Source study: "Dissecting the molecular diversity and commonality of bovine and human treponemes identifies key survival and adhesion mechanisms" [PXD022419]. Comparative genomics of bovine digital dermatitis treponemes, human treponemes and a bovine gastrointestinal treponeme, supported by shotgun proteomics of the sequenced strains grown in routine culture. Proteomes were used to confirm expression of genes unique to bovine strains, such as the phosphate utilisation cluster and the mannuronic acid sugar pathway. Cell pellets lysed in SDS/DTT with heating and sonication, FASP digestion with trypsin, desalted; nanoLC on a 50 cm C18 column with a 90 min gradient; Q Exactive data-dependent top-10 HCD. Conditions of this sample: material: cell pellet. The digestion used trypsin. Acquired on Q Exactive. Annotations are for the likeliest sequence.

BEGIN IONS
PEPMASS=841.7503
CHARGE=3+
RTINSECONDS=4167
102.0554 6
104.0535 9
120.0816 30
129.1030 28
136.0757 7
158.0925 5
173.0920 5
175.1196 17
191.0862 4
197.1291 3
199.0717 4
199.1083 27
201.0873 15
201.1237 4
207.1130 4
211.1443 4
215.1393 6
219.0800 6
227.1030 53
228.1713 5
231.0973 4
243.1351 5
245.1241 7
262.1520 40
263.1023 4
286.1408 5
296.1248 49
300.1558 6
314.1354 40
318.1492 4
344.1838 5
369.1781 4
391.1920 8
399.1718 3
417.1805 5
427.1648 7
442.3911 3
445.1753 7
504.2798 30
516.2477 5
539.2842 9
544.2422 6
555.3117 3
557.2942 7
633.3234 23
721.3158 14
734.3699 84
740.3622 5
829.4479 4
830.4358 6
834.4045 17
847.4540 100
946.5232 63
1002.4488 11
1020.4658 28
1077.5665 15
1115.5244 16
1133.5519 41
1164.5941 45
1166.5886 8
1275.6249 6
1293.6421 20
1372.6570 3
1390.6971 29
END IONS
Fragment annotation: 175.1196 y1 +R, 262.1520 y2 +S, 391.1920 y3 +E, 504.2798 y4 +L, 633.3234 y5 +E, 734.3699 y6 +T, 847.4540 y7 +L, 946.5232 y8 +V, 1077.5665 y9 +M, 539.2842 y9^2, 1164.5941 y10 +S, 1293.6421 y11 +E, 1390.6971 y12 +P, 201.0873 b2 +EA, 300.1558 b3 +V, 557.2942 b5 +KE, 1020.4658 b9, 1133.5519 b10 +L, 158.0925 y1-NH3, 245.1241 y2-NH3, 829.4479 y7-H2O, 830.4358 y7-NH3, 1275.6249 y11-H2O, 740.3622 b7-H2O, 1002.4488 b9-H2O, 102.0554 a1, 173.0920 a2, 191.0862 internal SM-CO, 197.1291 internal LT-H2O, 199.1083 internal PE-CO, 211.1443 internal LP, 215.1393 internal LT, 219.0800 internal SM, 227.1030 internal PE, 228.1713 internal VK, 231.0973 internal TE, 243.1351 internal EL, 263.1023 internal FD, 296.1248 internal PES-H2O, 314.1354 internal PES, 318.1492 internal SMV, 344.1838 internal LTE, 445.1753 internal PESM, 544.2422 internal PESMV, 104.0535 imm(M), 120.0816 imm(F)
Possible identities:
1. EAVKENSFDLPESMVLTELESR: 0.99
PTMs: none; Error: +3.2 ppm; Cleavages seen: 16 of 21; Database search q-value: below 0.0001; Neutral mass: 2522.229 Da